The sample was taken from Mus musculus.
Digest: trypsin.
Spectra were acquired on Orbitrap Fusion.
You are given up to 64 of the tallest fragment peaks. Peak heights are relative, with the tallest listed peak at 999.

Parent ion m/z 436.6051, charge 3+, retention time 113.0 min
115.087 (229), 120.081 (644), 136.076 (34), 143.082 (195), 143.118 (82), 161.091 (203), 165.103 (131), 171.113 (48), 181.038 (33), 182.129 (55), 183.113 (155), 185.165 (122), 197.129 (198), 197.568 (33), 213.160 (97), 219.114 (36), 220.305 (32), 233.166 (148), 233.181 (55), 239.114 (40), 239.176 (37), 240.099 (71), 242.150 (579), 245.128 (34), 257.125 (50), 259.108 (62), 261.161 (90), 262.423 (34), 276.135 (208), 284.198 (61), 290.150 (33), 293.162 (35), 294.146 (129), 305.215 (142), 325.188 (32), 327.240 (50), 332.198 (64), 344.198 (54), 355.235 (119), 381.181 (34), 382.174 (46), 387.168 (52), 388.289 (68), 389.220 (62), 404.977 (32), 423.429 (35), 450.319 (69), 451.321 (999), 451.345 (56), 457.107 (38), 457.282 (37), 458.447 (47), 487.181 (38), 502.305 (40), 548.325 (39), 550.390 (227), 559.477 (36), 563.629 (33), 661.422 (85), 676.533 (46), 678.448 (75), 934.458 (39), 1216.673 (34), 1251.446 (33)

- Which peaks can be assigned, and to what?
  451.321 (y1+) | 550.390 (y2+) | 678.448 (y3+) | 143.082 (b2+) | 242.150 (b3+) | 355.235 (b4+) | 502.305 (b5+) | 661.422 (y3-NH3+) | 115.087 (a2+) | 327.240 (a4+) | 143.118 (int. AV-CO) | 171.113 (int. AV) | 185.165 (int. VL-CO) | 213.160 (int. VL) | 233.166 (int. LF-CO) | 257.125 (int. QQ) | 261.161 (int. LF) | 276.135 (int. FQ) | 284.198 (int. AVL) | 389.220 (int. LFQ) | 120.081 (immonium F) | 305.215 (intact tag)

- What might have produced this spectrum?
  AAVLFQQVK(+304.21) - secure, 99%

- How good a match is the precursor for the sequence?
  theoretical_mz=436.6051; error=+0.1 ppm.

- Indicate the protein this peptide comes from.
  WD repeat-containing protein 7 (Wdr7, Q920I9), residues 739 to 747.

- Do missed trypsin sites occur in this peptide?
  No site was missed.

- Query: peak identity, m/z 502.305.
  At m/z 502.305 the ion is b5+, which denotes the first 5 residues (AAVLF), charge 1+.